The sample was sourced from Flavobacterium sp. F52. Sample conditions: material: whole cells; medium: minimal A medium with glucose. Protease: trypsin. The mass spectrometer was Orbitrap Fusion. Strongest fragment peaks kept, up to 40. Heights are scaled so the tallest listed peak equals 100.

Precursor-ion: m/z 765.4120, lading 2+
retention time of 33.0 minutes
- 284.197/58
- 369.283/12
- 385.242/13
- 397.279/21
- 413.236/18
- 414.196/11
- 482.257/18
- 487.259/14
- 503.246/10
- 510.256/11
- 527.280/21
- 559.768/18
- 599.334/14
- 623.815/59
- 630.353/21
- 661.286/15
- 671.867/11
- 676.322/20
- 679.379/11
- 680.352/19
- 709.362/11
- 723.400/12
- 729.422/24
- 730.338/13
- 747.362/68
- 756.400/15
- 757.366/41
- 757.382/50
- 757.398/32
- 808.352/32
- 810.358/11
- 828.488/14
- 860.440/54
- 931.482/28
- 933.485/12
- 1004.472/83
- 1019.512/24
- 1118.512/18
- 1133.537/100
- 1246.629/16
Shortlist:
1. GLLIN(+0.98)SAIADTQANK 75%
Observed mass: 1528.809 Da
What each peak is:
| m/z | ion |
|---|---|
| 1133.537 | y11 |
| 747.362 | y7 |
| 623.815 | y12++ |
| 284.197 | b3 |
| 860.440 | y8 |
| 931.482 | y9 |
| 397.279 | b4 |
| 676.322 | y6 |
| 680.352 | y13++ |
| 1246.629 | y12 |
| 756.400 | parent-H2O++ |
| 599.334 | b6 |
| 730.338 | y7-NH3 |
| 369.283 | a4 |